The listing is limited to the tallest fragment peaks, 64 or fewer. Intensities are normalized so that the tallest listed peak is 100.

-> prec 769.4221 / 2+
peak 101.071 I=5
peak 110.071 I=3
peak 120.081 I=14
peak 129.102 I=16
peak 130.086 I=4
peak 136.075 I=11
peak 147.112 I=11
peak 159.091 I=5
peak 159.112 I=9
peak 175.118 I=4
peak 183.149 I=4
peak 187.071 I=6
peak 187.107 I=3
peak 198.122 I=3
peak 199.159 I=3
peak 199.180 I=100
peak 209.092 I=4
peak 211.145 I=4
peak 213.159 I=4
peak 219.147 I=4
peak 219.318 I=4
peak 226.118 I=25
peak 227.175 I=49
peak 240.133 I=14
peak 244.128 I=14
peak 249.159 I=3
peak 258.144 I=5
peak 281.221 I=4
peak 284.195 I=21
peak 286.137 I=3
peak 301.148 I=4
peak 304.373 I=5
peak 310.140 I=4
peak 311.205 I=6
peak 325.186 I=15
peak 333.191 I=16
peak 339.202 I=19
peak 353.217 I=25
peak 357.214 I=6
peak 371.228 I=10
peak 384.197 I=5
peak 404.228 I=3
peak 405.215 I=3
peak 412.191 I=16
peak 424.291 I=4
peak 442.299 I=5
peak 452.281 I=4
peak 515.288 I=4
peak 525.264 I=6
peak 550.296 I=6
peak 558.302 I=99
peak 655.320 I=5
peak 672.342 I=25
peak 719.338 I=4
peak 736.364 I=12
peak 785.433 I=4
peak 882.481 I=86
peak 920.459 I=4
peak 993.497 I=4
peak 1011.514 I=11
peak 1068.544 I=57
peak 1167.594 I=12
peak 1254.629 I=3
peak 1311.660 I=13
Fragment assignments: 129.102 = y1-H2O, 130.086 = y1-NH3, 147.112 = y1, 159.091 = immonium W, 159.112 = internal-SV-CO, 183.149 = internal-PI-CO, 187.071 = internal-GE, 187.107 = internal-SV, 199.180 = a2, 211.145 = internal-PI, 226.118 = internal-PGA, 227.175 = b2, 240.133 = internal-LGS-H2O, 244.128 = internal-GSV, 258.144 = internal-LGS, 284.195 = b3, 286.137 = internal-VGE, 301.148 = internal-GSVG, 325.186 = internal-PIN, 333.191 = y2, 353.217 = b4-H2O, 357.214 = internal-LGSV, 371.228 = b4, 404.228 = y3, 452.281 = b5-H2O, 550.296 = internal-PINPGA, 558.302 = y5, 655.320 = y6-NH3, 672.342 = y6, 785.433 = y7, 882.481 = y8, 993.497 = y9-H2O, 1011.514 = y9, 1068.544 = y10, 1167.594 = y11, 1254.629 = y12, 1311.660 = y13
Rank 1: LLGSVGEPINPGAWK
P(correct): 0.99
Other possibilities: none
Molecular formula: C71H112N18O20 | Calculated monoisotopic mass: 1536.8300 Da | Bonds covered: 12 of 14 | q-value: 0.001 | Observed mass: 1536.830 Da

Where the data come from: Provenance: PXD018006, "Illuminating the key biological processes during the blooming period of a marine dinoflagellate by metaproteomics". organism=Prorocentrum donghaiense. The sample: material: cells (field phytoplankton); setting: coastal sea, dinoflagellate bloom area; extract: tryptic peptides, high-pH reversed-phase fraction. The proteins had been digested by trypsin. For these measurements the instrument was Q Exactive HF and fragmentation was done by HCD.